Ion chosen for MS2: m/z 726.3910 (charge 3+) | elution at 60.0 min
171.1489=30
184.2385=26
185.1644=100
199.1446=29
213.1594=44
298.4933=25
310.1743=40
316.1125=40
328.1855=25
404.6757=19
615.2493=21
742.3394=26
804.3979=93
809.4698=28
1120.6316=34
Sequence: IVDEALKQC[+57.0215]PDVTSVLVYK
ID confidence: high
Alternative assignments: -
Mods: carbamidomethylation on C9; Molecular formula: C97H161N23O31S; Precursor mass error: +2.9 ppm; Backbone bonds with an ion: 5 of 18; Precursor neutral mass: 2176.151 Da
Explained peaks: {"a_2": 185.1644, "b_2": 213.1594, "y_2": 310.1743, "internal-DEA": 316.1125, "y_10": 1120.6316, "y_7": 809.4698, "b_3": 328.1855}

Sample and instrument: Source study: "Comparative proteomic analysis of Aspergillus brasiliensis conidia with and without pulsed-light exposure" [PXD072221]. Material from Aspergillus brasiliensis CBS 101740 was analysed. Experimental condition: strain: CBS 101740; material: conidia; treatment: pulsed light; dose: 1.24 J/cm2. enzyme=trypsin. Note that the instrument was Q Exactive HF.